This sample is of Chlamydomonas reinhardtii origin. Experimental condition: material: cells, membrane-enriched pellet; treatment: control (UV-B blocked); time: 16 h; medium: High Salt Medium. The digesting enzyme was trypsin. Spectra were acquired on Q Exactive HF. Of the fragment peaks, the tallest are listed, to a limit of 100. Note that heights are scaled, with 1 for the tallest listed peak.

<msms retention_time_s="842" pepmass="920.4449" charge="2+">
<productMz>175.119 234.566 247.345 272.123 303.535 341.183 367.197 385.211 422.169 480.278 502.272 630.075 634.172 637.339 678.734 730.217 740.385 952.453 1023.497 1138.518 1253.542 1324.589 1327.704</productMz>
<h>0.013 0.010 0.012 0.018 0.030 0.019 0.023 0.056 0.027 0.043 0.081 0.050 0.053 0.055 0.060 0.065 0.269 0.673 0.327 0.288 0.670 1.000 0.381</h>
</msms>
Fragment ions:
y1 +R: 175.119
y5: 502.272
y7 +TH: 740.385
y9 +PD: 952.453
y10 +A: 1023.497
y11 +D: 1138.518
y12 +D: 1253.542
y13 +A: 1324.589
b4-H2O: 385.211
Ranked matches:
#1 LSTTLADDAPDTHGAAQR 90%
Modified residues: none
Precursor error: -0.3 ppm
Bond coverage: 8 of 17
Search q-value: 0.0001
Protein: Uncharacterized protein (CHLRE_01g001100v5, A0A2K3E4N7)
Precursor neutral mass: 1838.875 Da